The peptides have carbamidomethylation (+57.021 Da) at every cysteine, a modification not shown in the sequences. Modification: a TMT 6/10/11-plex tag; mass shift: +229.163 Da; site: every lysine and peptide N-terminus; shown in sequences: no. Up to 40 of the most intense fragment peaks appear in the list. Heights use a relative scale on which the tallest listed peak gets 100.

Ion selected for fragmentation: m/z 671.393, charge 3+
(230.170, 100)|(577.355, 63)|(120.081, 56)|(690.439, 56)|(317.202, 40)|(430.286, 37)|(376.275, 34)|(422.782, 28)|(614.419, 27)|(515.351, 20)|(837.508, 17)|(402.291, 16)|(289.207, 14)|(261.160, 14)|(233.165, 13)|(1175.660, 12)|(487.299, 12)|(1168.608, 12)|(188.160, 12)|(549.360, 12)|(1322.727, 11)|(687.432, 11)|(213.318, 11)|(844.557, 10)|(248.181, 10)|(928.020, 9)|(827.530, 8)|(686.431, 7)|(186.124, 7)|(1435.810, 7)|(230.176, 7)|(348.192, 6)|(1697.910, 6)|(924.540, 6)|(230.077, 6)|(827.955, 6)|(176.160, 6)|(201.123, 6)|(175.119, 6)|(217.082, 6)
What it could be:
#1 SLFLFSEDNVVRK (confidence 0.99)
Chemical formula: C87[13C]8H152N20[15N]2O25
Bond coverage: 8 of 12
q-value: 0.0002
Measured neutral mass: 2011.157 Da
Stretches of unproven order: E7-D8, N9-R12
Matched peaks: 376.275 y1 | 844.557 y5 | 422.782 y5(2+) | 1175.660 y8 | 1322.727 y9 | 1435.810 y10 | 317.202 b1 | 430.286 b2 | 577.355 b3 | 690.439 b4 | 837.508 b5 | 924.540 b6 | 1168.608 b8 | 515.351 y2-17 | 614.419 y3-17 | 827.530 y5-17 | 289.207 a1 | 402.291 a2 | 549.360 a3 | 217.082 int(SE) | 230.077 int(DN) | 233.165 int(LF-28) | 261.160 int(LF) | 348.192 int(LFS) | 120.081 immonium F | 230.170 tag ion

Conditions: The sample under study is from Mus musculus. Insoluble proteome of hippocampus from 12-month-old wild-type and N40K transgenic mice (splicing-related Alzheimer's disease model) was profiled to find protein changes in insoluble fractions. Samples were TMT-multiplexed and fractionated by basic pH reverse-phase chromatography before LC-MS/MS. The proteins were cleaved with trypsin. Instrument and fragmentation method: Q Exactive HF, HCD.